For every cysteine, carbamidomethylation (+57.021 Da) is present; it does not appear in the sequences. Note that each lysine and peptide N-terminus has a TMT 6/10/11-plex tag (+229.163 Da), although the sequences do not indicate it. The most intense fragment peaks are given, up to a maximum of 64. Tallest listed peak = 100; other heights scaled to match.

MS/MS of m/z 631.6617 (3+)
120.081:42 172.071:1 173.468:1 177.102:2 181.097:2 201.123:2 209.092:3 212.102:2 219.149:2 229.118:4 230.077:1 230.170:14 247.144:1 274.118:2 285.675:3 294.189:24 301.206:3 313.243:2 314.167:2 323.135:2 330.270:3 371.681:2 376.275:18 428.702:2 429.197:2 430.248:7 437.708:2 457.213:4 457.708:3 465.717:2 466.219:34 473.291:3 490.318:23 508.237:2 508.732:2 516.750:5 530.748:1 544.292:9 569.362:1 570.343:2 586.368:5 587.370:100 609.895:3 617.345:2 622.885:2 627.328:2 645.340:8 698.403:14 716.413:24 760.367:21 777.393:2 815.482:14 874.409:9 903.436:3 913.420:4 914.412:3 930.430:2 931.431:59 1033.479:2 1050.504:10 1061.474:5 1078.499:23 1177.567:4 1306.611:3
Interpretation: AENTDNGFVEPNK
Reliability: 0.99
Mods: only the fixed ones
Formula: C76[13C]8H131N19[15N]2O28
Theoretical neutral mass: 1891.9682 Da
Matched intensity: 83%
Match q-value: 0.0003
Protein match: lytic cellulose monooxygenase (C4-dehydrogenating) (CTHT_0025030, G0S5P8)
Protein's organism: Chaetomium thermophilum
Neutral mass: 1891.963 Da
Peak identities:
120.081 42 imm. F
172.071 1 int(NG)
173.468 1 none
177.102 2 none
181.097 2 none
201.123 2 int(VE-CO)
209.092 3 none
212.102 2 int(PN)
219.149 2 int(FV-CO)
229.118 4 int(VE)
230.077 1 int(DN)
230.170 14 tag ion
247.144 1 int(FV)
274.118 2 none
285.675 3 y3-NH3++
294.189 24 y3++
301.206 3 b1
313.243 2 none
314.167 2 none
323.135 2 none
330.270 3 none
371.681 2 none
376.275 18 y1
428.702 2 none
429.197 2 none
430.248 7 b2
437.708 2 none
457.213 4 none
457.708 3 none
465.717 2 none
466.219 34 none
473.291 3 y2-NH3
490.318 23 y2
508.237 2 none
508.732 2 none
516.750 5 none
530.748 1 none
544.292 9 b3
569.362 1 y3-H2O
570.343 2 y3-NH3
586.368 5 none
587.370 100 y3
609.895 3 none
617.345 2 a4
622.885 2 none
627.328 2 b4-H2O
645.340 8 b4
698.403 14 y4-H2O
716.413 24 y4
760.367 21 b5
777.393 2 none
815.482 14 y5
874.409 9 b6
903.436 3 a7
913.420 4 b7-H2O
914.412 3 b7-NH3
930.430 2 none
931.431 59 b7
1033.479 2 none
1050.504 10 a8
1061.474 5 b8-NH3
1078.499 23 b8
1177.567 4 b9
1306.611 3 b10

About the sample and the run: organism=Thermochaetoides thermophila. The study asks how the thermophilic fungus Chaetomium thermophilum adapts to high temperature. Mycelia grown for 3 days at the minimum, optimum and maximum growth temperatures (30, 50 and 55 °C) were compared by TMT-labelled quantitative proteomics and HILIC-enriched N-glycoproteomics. Conditions of this sample: strain: CGMCC 3.17990; material: mycelium; medium: CCM medium; time: 3 days growth; temperature: 30, 50 and 55 °C mixed in one TMT set; fraction: 4. Proteolytic enzyme: trypsin. Run on Q Exactive Plus, fragmented with HCD.